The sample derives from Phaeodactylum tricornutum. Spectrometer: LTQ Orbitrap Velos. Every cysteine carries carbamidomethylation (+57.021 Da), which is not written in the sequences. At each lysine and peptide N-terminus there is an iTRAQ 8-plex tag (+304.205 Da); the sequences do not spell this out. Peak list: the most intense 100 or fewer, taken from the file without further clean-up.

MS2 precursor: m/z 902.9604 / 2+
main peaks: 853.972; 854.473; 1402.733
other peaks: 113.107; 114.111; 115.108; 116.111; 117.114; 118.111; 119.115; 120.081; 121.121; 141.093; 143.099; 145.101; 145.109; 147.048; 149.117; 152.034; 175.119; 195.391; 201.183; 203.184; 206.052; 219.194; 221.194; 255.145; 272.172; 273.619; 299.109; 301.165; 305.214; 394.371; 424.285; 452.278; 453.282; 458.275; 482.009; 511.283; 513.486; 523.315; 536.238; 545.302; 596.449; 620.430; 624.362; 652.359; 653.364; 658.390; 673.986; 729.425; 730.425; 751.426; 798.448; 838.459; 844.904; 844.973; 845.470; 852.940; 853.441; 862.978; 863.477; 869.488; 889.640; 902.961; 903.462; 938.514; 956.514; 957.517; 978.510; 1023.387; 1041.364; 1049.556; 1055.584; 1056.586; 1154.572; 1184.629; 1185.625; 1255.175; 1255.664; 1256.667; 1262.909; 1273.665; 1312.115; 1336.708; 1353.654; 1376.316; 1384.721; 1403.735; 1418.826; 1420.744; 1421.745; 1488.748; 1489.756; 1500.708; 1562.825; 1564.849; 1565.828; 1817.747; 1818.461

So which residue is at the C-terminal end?
R (arginine).

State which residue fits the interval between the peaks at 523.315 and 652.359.
Observed difference: 129.044. Matching residue: glutamate (E). Residue mass: 129.043.

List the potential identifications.
FAEVSAS[Phospho]ALSSVPR (98%)

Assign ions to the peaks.
reporter	113.107
reporter	114.111
reporter	115.108
reporter	116.111
reporter	117.114
reporter	118.111
reporter	119.115
reporter	121.121
y1	175.119
y2-NH3	255.145
y2	272.172
whole tag	305.214
a1	424.285
b1	452.278
b1 13C	453.282
y4	458.275
b2	523.315
y5	545.302
a3	624.362
b3	652.359
b3 13C	653.364
y6	658.390
y7	729.425
y7 13C	730.425
b4	751.426
y8-H3PO4	798.448
b5	838.459
p-H3PO4²⁺	853.972
p-H3PO4²⁺ 13C	854.473
y9-H3PO4	869.488
p²⁺	902.961
p²⁺ 13C	903.462
y10-H3PO4	956.514
y10-H3PO4 13C	957.517
b7-H3PO4	978.510
b8-H3PO4	1049.556
y11-H3PO4	1055.584
y11-H3PO4 13C	1056.586
y12-H3PO4	1184.629
y12-H3PO4 13C	1185.625
y13-H3PO4	1255.664
y13-H3PO4 13C	1256.667
b11-H3PO4	1336.708
y13	1353.654

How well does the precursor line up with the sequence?
Using the theoretical m/z of 902.9610, one obtains an error of -0.7 ppm.

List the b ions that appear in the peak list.
b1, b2, b3, b4 and b5.

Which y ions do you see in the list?
y1, y2, y4, y5, y6, y7 and y13.

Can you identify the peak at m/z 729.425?
The signal at m/z 729.425 is annotated y7: the last 7 residues (ALSSVPR), charge 1+.